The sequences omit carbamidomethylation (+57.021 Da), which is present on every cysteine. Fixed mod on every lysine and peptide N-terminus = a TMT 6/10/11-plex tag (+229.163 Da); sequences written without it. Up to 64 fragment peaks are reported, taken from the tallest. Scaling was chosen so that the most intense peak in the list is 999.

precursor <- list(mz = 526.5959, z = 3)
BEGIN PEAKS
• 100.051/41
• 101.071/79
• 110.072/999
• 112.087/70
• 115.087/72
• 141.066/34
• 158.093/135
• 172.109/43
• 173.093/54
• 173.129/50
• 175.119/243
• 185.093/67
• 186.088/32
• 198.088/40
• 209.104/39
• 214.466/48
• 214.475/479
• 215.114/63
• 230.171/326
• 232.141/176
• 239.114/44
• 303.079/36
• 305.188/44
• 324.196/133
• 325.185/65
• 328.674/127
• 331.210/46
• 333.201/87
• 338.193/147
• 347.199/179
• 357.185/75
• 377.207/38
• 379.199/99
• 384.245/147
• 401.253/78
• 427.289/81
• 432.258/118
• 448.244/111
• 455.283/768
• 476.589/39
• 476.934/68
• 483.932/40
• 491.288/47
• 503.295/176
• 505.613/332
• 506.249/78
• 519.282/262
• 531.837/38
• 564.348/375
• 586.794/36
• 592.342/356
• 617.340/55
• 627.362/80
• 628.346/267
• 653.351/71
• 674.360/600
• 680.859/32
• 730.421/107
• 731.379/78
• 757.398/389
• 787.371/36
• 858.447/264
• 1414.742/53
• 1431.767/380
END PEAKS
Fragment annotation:
- y1 +R, 175.119
- y2 +G, 232.141
- y3 +V, 331.210
- y4 +T, 432.258
- y5 +A, 503.295
- y6 +N, 617.340
- y7 +G, 674.360
- b1 +M[+15.9949], 377.207
- b2 +A, 448.244
- b3 +A, 519.282
- b4^2 +H, 328.674
- b5^2 +T, 379.199
- y1-NH3, 158.093
- y2-NH3, 215.114
- y8-CH4SO, 757.398
- y9-CH4SO, 858.447
- b2-CH4SO, 384.245
- b3-CH4SO, 455.283
- b4-CH4SO, 592.342
- a3, 491.288
- imm(H), 110.072
- imm(R-NH3), 112.087
- intact tag, 230.171
Sequence: M[+15.9949]AAHTM[+15.9949]GNATVGR
Conf.: 0.99
Mods: oxidation on M1 and oxidation on M6
Molecular formula: C60[13C]4H109N20[15N]O21S2
Monoisotopic mass: 1576.7653 Da
Precursor mass error: +0.4 ppm
Bond coverage: 12 of 12
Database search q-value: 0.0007
Taxon: Homo sapiens
Measured neutral mass: 1576.766 Da

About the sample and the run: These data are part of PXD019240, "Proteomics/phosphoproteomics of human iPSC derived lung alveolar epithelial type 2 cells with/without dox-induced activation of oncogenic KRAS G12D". Source organism: Homo sapiens. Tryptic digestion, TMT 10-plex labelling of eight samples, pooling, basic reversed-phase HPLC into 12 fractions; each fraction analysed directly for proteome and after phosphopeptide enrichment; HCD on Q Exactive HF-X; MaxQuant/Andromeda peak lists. Recorded for this sample: strain: iPSC line with NKX2-1 GFP and SFTPC tdTomato reporters; material: iPSC-derived alveolar epithelial type 2 cells; genotype: doxycycline-inducible KRAS G12D in AAVS1; extract: whole proteome; tmt mix: doxycycline vs vehicle. Cleaved with trypsin. The experiment used Q Exactive HF-X as its mass spectrometer. These are deconvoluted peaks, so an ion of higher charge, the precursor included, can appear at its 1+ m/z.